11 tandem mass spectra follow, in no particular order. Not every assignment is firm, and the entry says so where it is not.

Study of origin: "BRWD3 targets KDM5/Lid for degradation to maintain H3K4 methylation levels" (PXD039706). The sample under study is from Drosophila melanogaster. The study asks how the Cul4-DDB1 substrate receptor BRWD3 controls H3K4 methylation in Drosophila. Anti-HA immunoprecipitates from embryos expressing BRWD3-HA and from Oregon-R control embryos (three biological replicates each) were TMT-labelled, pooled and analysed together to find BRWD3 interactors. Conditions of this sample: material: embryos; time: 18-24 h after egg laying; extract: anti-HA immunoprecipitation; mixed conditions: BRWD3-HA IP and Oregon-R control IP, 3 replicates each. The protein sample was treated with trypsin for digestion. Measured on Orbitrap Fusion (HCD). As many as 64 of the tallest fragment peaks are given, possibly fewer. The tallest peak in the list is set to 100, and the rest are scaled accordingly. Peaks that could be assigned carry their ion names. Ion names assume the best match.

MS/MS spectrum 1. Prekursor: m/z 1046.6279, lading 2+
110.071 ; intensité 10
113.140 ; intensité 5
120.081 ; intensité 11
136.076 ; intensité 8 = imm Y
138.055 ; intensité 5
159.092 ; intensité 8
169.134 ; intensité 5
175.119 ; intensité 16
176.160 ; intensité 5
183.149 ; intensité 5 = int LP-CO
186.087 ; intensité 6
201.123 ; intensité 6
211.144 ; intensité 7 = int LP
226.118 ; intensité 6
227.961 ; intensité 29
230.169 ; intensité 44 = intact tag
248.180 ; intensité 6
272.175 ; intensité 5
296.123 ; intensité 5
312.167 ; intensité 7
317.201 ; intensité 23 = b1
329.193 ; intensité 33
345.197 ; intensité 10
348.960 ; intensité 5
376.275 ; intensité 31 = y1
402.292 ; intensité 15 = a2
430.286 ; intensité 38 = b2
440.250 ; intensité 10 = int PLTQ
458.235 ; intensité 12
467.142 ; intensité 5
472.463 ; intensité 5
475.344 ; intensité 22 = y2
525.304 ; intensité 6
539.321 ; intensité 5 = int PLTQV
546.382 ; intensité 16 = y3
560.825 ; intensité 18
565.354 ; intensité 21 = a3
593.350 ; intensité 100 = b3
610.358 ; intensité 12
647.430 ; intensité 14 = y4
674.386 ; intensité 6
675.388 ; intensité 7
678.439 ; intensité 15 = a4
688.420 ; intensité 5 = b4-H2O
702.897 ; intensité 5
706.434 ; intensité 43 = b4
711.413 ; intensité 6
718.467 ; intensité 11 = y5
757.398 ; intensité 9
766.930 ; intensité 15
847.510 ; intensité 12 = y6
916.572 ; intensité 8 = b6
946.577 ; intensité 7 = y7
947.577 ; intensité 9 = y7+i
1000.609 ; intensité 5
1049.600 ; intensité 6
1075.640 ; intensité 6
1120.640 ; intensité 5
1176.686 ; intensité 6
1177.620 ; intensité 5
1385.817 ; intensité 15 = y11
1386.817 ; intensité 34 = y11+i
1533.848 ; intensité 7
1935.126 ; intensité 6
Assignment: [+229.1629]-SLYLPLTQVEATAVK[+229.1629] with an M+1 precursor, 99%
PTMs: a TMT 6/10/11-plex tag on the N-terminus and a TMT 6/10/11-plex tag on K15
Taxon: Drosophila melanogaster

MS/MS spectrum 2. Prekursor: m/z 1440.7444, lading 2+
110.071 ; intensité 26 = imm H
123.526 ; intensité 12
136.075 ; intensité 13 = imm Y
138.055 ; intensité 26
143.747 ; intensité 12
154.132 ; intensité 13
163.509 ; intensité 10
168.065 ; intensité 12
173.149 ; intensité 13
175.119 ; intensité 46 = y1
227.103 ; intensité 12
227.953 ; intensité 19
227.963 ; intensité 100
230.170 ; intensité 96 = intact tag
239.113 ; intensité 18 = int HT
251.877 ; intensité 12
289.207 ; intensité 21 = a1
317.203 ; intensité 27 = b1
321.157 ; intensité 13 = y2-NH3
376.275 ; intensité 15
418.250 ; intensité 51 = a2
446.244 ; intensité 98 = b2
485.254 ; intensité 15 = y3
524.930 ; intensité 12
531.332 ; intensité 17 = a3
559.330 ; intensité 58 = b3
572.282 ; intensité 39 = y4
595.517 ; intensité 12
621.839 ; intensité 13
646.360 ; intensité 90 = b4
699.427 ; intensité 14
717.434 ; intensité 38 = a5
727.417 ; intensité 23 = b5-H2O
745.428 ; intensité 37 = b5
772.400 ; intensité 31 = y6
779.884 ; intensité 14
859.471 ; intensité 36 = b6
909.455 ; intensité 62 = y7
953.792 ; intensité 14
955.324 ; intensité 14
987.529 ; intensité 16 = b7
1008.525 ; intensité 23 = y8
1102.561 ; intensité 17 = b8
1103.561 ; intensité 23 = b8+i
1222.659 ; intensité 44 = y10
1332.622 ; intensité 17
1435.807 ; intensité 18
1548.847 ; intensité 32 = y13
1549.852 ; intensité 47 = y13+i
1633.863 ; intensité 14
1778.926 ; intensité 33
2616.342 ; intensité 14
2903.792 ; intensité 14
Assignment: [+229.1629]-SELSVNQDNDNLVTLVHTVSFYR with an M+1 precursor, 85% / [+229.1629]-SELSVNQDN[+0.9840]DNLVTLVHTVSFYR, 10%
The 1 Da shift has two readings: isotope or deamidation.
PTMs: a TMT 6/10/11-plex tag on the N-terminus
Taxon: Drosophila melanogaster

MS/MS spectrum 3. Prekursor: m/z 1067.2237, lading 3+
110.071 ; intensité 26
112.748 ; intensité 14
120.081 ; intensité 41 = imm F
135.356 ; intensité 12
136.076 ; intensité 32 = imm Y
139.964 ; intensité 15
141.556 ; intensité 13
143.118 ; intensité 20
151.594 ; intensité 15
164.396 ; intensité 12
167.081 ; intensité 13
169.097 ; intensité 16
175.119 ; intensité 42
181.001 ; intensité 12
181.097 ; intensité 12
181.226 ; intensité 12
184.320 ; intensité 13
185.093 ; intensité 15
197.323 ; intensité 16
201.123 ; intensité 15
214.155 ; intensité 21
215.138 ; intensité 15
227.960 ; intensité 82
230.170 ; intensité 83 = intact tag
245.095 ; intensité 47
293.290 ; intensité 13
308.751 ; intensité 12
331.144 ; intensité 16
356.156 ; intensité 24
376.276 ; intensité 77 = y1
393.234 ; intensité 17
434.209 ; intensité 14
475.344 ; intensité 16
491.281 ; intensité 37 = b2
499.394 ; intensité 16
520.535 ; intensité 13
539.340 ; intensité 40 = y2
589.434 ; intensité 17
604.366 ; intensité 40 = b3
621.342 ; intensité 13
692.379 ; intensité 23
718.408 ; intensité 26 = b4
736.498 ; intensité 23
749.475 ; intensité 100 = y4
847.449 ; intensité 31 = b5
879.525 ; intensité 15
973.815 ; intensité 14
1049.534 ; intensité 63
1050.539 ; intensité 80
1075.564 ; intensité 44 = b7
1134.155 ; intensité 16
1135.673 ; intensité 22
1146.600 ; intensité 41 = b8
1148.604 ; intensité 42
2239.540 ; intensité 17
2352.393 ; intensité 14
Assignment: [+229.1629]-NFINELDAIDNGVPM[+15.9949]FEGVEPIYK[+229.1629] with an M+1 precursor, 70% / [+229.1629]-NFINELDAIDNGVP[+15.9949]MFEGVEPIYK[+229.1629] with an M+1 precursor, 10% / [+229.1629]-NFINELDAIDN[+0.9840]GVPM[+15.9949]FEGVEPIYK[+229.1629], 5%

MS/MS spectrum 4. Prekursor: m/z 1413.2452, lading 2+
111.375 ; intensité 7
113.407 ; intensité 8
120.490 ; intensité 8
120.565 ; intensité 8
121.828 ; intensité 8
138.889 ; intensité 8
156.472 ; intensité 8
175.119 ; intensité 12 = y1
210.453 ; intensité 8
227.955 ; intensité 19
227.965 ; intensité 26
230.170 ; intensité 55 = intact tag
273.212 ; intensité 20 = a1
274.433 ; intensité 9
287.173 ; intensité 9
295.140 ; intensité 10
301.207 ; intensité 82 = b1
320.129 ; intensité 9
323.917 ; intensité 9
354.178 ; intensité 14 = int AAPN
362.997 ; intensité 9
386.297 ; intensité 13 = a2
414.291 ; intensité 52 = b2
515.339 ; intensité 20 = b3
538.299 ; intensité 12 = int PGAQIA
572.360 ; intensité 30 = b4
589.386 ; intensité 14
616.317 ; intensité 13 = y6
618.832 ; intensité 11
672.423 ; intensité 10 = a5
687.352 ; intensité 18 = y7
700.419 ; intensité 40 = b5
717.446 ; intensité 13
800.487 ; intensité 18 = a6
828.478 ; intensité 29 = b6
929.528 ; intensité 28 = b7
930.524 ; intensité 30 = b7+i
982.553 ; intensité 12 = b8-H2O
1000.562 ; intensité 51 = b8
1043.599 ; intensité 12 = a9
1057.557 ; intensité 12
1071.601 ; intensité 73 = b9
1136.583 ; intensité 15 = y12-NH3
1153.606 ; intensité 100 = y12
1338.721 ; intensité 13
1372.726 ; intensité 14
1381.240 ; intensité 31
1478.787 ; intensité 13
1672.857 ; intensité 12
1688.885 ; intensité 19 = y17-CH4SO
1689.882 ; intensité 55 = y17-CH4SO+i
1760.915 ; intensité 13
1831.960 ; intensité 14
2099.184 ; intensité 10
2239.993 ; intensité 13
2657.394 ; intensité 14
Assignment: [+229.1629]-AITGQQTAAPNM[+15.9949]QIPGAQIAGGAQQR with an M+2 precursor, 90% / [+229.1629]-AITGQQTAAP[+15.9949]NMQIPGAQIAGGAQQR with an M+2 precursor, 5%
Localization is not certain.
PTMs: a TMT 6/10/11-plex tag on the N-terminus and oxidation on M12
Taxon: Drosophila melanogaster

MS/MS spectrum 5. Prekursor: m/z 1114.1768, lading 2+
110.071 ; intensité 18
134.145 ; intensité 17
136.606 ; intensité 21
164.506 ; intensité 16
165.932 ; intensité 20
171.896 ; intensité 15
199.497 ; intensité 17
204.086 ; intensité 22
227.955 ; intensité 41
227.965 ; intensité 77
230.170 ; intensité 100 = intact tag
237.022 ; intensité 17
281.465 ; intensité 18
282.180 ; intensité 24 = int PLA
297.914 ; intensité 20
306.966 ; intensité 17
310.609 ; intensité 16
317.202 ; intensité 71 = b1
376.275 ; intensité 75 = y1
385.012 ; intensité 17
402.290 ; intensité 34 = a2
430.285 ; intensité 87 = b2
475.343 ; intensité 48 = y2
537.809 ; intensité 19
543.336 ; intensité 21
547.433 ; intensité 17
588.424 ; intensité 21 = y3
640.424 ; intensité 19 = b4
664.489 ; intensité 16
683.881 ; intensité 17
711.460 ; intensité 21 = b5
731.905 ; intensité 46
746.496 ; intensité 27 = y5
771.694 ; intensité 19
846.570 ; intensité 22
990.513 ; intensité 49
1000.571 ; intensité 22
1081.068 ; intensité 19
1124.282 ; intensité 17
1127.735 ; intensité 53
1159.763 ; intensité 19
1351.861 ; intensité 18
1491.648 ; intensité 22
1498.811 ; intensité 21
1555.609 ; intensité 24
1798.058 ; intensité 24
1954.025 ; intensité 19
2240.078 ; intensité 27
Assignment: [+229.1629]-SLPLASNSTPAIVSAIVK[+229.1629] with an M+1 precursor, 85%
PTMs: a TMT 6/10/11-plex tag on the N-terminus and a TMT 6/10/11-plex tag on K18
Taxon: Drosophila melanogaster

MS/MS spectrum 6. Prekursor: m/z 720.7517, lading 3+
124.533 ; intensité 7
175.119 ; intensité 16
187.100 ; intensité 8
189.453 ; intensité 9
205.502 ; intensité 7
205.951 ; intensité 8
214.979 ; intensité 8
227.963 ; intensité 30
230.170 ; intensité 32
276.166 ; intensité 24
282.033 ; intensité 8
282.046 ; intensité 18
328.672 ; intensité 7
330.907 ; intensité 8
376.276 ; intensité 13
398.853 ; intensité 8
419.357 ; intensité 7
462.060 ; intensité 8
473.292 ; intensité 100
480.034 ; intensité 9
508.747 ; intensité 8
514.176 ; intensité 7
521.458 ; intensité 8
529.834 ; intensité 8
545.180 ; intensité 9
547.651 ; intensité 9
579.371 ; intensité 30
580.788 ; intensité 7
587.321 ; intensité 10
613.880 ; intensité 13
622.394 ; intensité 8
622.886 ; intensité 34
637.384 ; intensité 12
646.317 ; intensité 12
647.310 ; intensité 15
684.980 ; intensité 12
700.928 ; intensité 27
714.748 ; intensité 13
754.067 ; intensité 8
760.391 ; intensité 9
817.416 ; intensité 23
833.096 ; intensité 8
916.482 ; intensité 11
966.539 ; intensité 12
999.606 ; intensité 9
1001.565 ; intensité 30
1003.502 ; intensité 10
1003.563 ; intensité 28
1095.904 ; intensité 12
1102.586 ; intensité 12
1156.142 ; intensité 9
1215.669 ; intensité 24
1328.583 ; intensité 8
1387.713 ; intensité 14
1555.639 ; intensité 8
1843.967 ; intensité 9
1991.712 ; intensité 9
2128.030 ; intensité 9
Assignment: none found

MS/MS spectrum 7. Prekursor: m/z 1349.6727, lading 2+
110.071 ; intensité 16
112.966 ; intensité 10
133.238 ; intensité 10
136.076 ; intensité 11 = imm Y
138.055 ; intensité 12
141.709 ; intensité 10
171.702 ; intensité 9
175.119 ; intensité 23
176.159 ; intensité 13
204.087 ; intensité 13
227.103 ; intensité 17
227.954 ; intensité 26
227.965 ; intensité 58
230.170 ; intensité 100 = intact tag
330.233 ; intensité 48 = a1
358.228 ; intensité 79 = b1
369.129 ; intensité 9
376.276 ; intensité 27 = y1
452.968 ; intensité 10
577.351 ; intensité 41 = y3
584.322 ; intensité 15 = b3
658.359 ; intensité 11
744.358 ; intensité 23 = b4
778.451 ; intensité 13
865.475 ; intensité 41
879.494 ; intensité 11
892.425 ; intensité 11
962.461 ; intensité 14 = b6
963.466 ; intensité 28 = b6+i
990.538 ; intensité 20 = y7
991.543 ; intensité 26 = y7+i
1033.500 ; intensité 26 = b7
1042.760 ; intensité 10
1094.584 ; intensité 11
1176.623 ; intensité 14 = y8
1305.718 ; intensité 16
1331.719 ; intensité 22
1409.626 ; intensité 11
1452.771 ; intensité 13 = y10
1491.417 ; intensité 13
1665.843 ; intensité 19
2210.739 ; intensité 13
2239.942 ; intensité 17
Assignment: [+229.1629]-QPEC[+57.0215]FAAPDYIWGQLDSNK[+229.1629] with an M+1 precursor, 99%
PTMs: a TMT 6/10/11-plex tag on the N-terminus, carbamidomethylation on C4 and a TMT 6/10/11-plex tag on K19
Taxon: Drosophila melanogaster

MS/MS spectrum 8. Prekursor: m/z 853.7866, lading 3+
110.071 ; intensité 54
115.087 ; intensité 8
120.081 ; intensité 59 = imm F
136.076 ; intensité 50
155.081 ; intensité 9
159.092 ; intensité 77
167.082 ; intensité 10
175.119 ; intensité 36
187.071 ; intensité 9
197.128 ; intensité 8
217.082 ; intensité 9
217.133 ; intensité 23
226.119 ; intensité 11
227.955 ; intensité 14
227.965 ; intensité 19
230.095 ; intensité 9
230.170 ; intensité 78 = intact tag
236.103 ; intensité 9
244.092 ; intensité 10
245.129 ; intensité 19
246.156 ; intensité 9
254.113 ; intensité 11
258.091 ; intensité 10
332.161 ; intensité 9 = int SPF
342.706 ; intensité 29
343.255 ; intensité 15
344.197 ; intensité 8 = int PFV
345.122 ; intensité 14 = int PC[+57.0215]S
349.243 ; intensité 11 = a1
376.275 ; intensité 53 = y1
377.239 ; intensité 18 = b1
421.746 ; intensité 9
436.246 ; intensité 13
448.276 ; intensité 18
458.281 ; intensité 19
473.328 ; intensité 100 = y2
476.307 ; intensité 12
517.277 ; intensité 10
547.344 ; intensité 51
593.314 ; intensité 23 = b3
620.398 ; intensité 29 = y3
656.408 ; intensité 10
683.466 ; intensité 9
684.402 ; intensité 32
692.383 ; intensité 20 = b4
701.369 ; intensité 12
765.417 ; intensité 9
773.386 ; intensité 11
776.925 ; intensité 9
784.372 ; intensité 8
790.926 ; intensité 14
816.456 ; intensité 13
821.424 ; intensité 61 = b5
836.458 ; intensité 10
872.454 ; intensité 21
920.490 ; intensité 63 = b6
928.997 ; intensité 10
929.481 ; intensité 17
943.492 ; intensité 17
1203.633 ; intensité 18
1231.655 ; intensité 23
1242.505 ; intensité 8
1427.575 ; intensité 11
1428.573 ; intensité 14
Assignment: [+229.1629]-FSEVEVPC[+57.0215]SPFVMTVFPK[+229.1629] with an M+1 precursor, 90%
PTMs: a TMT 6/10/11-plex tag on the N-terminus, carbamidomethylation on C8 and a TMT 6/10/11-plex tag on K18
Taxon: Drosophila melanogaster

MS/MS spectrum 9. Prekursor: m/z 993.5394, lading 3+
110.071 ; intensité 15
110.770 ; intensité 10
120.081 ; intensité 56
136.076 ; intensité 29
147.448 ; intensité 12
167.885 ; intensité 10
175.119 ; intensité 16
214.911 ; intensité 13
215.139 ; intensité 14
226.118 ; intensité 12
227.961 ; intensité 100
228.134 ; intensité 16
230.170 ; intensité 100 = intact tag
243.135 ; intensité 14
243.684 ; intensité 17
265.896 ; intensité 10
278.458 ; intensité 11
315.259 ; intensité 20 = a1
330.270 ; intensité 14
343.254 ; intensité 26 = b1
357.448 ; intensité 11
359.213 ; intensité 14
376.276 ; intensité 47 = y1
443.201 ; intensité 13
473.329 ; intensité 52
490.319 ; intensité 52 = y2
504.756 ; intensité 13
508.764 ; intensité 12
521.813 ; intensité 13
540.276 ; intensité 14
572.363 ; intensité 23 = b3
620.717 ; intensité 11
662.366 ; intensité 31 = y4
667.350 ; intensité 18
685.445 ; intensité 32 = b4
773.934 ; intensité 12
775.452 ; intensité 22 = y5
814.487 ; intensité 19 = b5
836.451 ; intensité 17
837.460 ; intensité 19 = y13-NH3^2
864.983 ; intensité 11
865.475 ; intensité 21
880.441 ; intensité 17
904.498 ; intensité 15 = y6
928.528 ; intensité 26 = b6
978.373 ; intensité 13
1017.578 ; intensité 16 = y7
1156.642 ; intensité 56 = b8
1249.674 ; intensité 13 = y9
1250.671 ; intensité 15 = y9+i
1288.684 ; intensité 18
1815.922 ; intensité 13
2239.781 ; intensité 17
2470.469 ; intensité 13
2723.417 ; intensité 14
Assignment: [+229.1629]-ITQIENLDMLTNLTMLELGDNK[+229.1629] with an M+1 precursor, 99%
PTMs: a TMT 6/10/11-plex tag on the N-terminus and a TMT 6/10/11-plex tag on K22
Taxon: Drosophila melanogaster

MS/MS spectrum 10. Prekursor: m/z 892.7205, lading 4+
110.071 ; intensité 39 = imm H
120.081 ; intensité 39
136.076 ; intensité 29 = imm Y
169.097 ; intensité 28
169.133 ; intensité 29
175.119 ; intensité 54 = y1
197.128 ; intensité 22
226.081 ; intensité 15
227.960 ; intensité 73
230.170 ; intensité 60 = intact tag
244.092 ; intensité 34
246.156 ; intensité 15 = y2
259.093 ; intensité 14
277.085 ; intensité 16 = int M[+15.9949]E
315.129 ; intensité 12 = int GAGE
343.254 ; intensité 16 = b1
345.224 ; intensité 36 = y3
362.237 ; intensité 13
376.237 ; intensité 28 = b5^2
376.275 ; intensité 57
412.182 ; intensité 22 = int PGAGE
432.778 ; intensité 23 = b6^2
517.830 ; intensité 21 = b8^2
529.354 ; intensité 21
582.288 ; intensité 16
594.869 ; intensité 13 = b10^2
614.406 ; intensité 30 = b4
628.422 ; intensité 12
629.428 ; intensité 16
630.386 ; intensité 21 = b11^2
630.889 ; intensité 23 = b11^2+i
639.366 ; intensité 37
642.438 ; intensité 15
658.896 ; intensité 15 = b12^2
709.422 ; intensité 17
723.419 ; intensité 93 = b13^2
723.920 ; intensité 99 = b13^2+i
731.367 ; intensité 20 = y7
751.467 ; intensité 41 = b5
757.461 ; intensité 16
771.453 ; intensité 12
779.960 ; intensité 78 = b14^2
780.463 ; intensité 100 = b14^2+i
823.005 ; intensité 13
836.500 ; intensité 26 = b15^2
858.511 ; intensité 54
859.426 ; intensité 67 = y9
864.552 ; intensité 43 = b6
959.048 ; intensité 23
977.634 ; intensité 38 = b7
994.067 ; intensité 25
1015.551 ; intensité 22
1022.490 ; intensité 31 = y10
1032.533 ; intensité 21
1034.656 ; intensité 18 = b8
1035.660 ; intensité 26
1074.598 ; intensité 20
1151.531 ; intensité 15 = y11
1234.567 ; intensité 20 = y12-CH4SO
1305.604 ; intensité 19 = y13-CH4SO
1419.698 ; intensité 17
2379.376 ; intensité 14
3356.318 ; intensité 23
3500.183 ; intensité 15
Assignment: [+229.1629]-ILGTHIIGPGAGELIN[+0.9840]EAVLAM[+15.9949]EYGAAAEDVAR, 85%
PTMs: a TMT 6/10/11-plex tag on the N-terminus, deamidation on N16 and oxidation on M22
Mass error: +1.0 ppm
Taxon: Drosophila melanogaster

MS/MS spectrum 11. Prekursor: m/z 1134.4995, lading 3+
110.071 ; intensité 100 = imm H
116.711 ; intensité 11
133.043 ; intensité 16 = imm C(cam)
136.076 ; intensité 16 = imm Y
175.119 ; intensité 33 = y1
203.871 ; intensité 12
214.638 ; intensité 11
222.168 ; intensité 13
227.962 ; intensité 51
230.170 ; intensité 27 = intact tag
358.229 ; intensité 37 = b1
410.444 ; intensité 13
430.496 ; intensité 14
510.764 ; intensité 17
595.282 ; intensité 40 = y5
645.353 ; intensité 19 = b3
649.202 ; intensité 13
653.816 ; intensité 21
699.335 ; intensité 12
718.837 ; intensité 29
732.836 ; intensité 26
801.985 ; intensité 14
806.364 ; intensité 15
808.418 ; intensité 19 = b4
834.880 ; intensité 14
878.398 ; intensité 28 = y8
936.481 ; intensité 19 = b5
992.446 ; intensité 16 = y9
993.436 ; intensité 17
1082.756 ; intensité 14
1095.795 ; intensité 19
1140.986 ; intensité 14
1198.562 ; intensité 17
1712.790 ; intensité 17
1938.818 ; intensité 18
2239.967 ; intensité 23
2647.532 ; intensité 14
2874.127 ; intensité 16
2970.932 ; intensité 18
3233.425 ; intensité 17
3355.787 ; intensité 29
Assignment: [+229.1629]-QWTYQTC[+57.0215]HEFGFYQTSDNPADTFGDR with an M+1 precursor, 85%
PTMs: a TMT 6/10/11-plex tag on the N-terminus and carbamidomethylation on C7